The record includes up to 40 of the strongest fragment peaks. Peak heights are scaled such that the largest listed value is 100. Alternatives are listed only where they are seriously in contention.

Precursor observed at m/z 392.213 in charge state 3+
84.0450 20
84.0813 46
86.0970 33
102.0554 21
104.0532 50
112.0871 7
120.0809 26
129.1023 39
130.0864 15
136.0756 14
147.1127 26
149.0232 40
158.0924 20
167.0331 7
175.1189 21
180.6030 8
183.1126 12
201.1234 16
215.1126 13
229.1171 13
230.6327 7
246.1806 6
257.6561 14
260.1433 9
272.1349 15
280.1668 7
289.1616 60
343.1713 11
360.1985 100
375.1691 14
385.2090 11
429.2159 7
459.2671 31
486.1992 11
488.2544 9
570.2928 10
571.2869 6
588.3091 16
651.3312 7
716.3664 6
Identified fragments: 175.1189 -> y(1), 289.1616 -> y(3), 360.1985 -> y(4), 180.6030 -> y(4)++, 459.2671 -> y(5), 588.3091 -> y(6), 260.1433 -> b(2), 375.1691 -> b(3), 488.2544 -> b(4), 716.3664 -> b(6), 158.0924 -> y(1)-NH3, 215.1126 -> y(2)-NH3, 272.1349 -> y(3)-NH3, 343.1713 -> y(4)-NH3, 571.2869 -> y(6)-NH3, 570.2928 -> b(5)-NH3, 201.1234 -> internal DI-CO, 229.1171 -> internal DI, 84.0450 -> immonium E-H2O, 84.0813 -> immonium K-NH3, 86.0970 -> immonium L/I, 102.0554 -> immonium E, 104.0532 -> immonium M, 112.0871 -> immonium R-NH3
Potential peptides: {"MKDIVEVAGGR": "98%"}
PTMs: none
Elemental formula: C49H87N15O16S
Explained intensity: 69%
Bond coverage: 8 of 10
Order not shown by the fragments: M1-K2

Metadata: The sample: organism: human gut metagenome; material: feces; clinical group: idiopathic REM sleep behaviour disorder. Digestion: trypsin. Tandem mass spectra were obtained on Q Exactive HF.